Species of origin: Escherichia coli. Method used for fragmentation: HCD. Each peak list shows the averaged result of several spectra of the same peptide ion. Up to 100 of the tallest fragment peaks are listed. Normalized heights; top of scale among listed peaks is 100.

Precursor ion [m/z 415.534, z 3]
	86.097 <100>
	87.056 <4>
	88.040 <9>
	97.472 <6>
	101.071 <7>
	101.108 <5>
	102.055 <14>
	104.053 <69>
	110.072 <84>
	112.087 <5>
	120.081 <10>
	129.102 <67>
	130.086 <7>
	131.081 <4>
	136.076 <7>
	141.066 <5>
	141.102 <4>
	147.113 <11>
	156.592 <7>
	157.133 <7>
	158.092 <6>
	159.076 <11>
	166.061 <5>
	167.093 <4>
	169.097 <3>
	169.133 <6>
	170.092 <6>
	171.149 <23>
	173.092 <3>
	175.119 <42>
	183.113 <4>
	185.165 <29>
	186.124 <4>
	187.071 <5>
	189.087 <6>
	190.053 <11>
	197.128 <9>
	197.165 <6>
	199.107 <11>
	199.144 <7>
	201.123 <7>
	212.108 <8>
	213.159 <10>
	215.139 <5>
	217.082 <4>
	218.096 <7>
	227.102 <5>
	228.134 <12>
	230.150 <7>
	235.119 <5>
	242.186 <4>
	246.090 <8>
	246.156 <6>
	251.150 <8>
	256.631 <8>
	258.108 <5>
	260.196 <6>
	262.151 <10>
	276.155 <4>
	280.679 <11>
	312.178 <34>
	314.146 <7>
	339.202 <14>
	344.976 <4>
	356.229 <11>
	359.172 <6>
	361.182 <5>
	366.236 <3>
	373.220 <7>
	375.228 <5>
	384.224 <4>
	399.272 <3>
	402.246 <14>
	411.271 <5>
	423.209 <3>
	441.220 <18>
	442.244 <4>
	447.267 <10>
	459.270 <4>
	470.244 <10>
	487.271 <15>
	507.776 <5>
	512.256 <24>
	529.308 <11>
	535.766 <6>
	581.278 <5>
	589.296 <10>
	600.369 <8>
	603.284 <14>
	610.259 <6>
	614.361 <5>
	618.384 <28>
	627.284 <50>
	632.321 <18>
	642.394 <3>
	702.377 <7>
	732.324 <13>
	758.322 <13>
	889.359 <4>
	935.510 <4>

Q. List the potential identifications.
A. KLNMMN[+0.9840]AEHR
ID confidence: almost certain, 99%

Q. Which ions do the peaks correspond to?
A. 86.097 -> imm. L/I | 87.056 -> imm. N | 101.108 -> a(1) | 102.055 -> imm. E | 104.053 -> imm. M | 110.072 -> imm. H | 112.087 -> imm. R-NH3 | 156.592 -> y(2) 2+ | 158.092 -> y(1)-NH3 | 159.076 -> internal-N[+0.9840]A-CO | 175.119 -> y(1) | 187.071 -> internal-N[+0.9840]A | 212.108 -> y(3)-H2O 2+ | 218.096 -> internal-NM-CO | 228.134 -> internal-LN | 242.186 -> b(2) | 246.090 -> internal-NM | 256.631 -> y(4) 2+ | 312.178 -> y(2) | 314.146 -> y(5) 2+ | 339.202 -> b(3)-NH3 | 356.229 -> b(3) | 359.172 -> internal-LNM | 423.209 -> y(3)-H2O | 441.220 -> y(3) | 459.270 -> a(4) | 470.244 -> b(4)-NH3 | 487.271 -> b(4) | 512.256 -> y(4) | 610.259 -> y(5)-NH3 | 627.284 -> y(5) | 758.322 -> y(6) | 889.359 -> y(7)

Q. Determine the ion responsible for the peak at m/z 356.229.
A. The annotation at m/z 356.229 is b(3), which stands for the first 3 residues (KLN), charge 1+.